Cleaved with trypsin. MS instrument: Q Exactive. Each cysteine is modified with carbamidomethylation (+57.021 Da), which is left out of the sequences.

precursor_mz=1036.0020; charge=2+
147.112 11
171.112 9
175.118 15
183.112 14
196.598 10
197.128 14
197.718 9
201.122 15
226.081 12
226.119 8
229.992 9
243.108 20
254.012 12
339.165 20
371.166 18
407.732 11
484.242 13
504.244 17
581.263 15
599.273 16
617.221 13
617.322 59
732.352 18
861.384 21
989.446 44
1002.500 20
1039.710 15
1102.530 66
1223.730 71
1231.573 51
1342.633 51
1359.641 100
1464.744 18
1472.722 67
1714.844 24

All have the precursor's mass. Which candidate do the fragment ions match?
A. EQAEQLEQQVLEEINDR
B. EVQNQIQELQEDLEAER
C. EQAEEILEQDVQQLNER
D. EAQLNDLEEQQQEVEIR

B, which is EVQNQIQELQEDLEAER. Counting the matched b and y ions gives 1 for A, 12 for B, 1 for C and 1 for D.

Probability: 0.99
Ions assigned: 175.118 = y1 | 504.244 = y4 | 617.322 = y5 | 732.352 = y6 | 861.384 = y7 | 989.446 = y8 | 1102.530 = y9 | 1231.573 = y10 | 1359.641 = y11 | 1472.722 = y12 | 1714.844 = y14 | 599.273 = b5 | 1342.633 = y11-17 | 339.165 = b3-18 | 581.263 = b5-18 | 201.122 = a2 | 243.108 = internal-QN | 371.166 = internal-QNQ